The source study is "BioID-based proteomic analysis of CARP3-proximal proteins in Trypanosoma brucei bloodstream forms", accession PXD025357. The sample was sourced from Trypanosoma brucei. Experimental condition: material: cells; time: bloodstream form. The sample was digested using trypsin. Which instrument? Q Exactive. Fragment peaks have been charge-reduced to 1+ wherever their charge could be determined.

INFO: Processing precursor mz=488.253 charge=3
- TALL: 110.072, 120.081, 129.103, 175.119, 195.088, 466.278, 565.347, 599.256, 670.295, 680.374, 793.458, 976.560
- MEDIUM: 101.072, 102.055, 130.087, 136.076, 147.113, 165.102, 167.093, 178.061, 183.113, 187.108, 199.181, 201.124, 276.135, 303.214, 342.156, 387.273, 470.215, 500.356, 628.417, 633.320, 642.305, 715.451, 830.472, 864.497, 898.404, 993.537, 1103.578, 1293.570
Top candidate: GHFQEAIDVYKR
Conf.: 99%
Mods: none | Molecular formula: C66H99N19O19 | Bonds covered: 10 of 11 | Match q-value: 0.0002 | Order taken from the database: G1-H2
Marked peaks: 101.072 -> Q immonium, 102.055 -> E immonium, 110.072 -> H immonium, 120.081 -> F immonium, 136.076 -> Y immonium, 167.093 -> a2, 175.119 -> y1, 195.088 -> b2, 276.135 -> int. FQ, 303.214 -> y2, 342.156 -> b3, 466.278 -> y3, 470.215 -> b4, 565.347 -> y4, 599.256 -> b5, 642.305 -> a6, 670.295 -> b6, 680.374 -> y5, 793.458 -> y6, 864.497 -> y7, 898.404 -> b8, 993.537 -> y8, 1103.578 -> y9-H2O